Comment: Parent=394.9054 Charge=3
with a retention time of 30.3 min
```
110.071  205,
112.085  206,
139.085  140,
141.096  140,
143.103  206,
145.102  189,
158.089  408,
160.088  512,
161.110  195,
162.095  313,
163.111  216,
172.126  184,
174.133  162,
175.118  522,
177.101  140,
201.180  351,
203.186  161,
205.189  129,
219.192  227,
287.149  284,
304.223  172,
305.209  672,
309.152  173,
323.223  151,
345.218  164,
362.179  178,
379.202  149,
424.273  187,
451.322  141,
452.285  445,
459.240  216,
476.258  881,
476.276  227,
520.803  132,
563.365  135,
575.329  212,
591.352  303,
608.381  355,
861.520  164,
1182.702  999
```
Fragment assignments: 175.118 = y1, 379.202 = y3, 476.258 = y4, 575.329 = y5, 452.285 = b1, 608.381 = b2, 861.520 = b5, 158.089 = y1-NH3, 362.179 = y3-NH3, 459.240 = y4-NH3, 591.352 = b2-NH3, 345.218 = b3-H2O(2+), 1182.702 = precursor, 112.085 = R-NH3 immonium, 305.209 = intact tag
Shortlist:
1. (itraq8)-FRVPGFR, probability 0.99
PTMs: an iTRAQ 8-plex tag on the N-terminus
Elemental formula: C49[13C]7H87N16[15N]O11
Mass error: -2.7 ppm
Cleavages seen: 6 of 6
Protein match: AHNAK nucleoprotein 2 (Ahnak2, A0A7N9VR94)
Position in protein: 2922-2928
Organism: Mus musculus

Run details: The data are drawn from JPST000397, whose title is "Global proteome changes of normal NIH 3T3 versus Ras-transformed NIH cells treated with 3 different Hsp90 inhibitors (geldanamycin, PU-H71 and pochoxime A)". Origin (species): Mus musculus. Conditions of this sample: material: cultured fibroblast cells; time: 24 h treatment; medium: DMEM with 10% fetal bovine serum; mixed in run: normal NIH-3T3 and Ras-transformed NIH-3T3 cells treated with vehicle (DMSO), geldanamycin, PU-H71 or pochoxime A. Peptides were generated by digestion with trypsin. The mass spectrometer was TripleTOF 5600.